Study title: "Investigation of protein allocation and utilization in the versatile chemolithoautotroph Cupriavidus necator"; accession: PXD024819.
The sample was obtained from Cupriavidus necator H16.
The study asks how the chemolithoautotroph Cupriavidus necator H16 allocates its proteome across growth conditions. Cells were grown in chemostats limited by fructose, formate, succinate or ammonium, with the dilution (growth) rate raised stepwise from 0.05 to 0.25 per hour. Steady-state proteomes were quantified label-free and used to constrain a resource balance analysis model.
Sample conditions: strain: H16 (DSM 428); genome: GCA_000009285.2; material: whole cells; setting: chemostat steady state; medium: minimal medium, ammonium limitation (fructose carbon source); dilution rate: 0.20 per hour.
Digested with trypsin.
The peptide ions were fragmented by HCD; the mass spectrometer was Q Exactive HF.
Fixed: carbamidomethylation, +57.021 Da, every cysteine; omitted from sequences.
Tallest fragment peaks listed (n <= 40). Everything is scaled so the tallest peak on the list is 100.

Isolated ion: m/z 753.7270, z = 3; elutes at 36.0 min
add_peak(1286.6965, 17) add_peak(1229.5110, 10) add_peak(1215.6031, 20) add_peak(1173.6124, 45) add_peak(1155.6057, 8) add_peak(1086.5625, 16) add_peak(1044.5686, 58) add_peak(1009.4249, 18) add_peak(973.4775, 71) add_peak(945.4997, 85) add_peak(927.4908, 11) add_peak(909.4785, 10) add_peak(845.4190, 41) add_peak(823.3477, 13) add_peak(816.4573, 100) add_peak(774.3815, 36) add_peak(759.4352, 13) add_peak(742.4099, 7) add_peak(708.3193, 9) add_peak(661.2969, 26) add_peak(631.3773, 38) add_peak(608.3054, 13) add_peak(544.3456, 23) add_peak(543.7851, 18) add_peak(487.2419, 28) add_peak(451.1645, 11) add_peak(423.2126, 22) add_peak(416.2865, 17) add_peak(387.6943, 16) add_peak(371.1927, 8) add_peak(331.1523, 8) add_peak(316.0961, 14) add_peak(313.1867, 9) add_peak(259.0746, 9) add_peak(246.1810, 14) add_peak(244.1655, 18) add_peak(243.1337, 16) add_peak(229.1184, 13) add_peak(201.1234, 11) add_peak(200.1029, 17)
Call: KM[Oxidation]QEQLAQIEVEGQSGAGLVK - confident, 99%
Modifications: oxidation on M2 | Elemental formula: C95H163N27O34S | Mass error: +0.7 ppm | Intensity explained: 91% | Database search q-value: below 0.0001 | Observed mass: 2258.159 Da
Peak labels:
- 246.18: y2
- 416.29: y4
- 244.17: y5^2
- 544.35: y6
- 631.38: y7
- 759.44: y8
- 816.46: y9
- 945.50: y10
- 1044.57: y11
- 1173.61: y12
- 1286.70: y13
- 661.30: b5
- 331.15: b5^2
- 774.38: b6
- 387.69: b6^2
- 845.42: b7
- 423.21: b7^2
- 973.48: b8
- 487.24: b8^2
- 1086.56: b9
- 543.79: b9^2
- 1215.60: b10
- 608.31: b10^2
- 742.41: y8-NH3
- 927.49: y10-H2O
- 1155.61: y12-H2O
- 909.48: b8-CH4SO
- 200.10: internal AQ
- 201.12: internal EV-CO
- 229.12: internal EV
- 243.13: internal IE
- 313.19: internal QLA
- 371.19: internal EQL
Likely interfering peptide: EM[Oxidation]GYWDGDYEPK [z=2] - y6 708.32, y7 823.35, y8 1009.42, y10 1229.51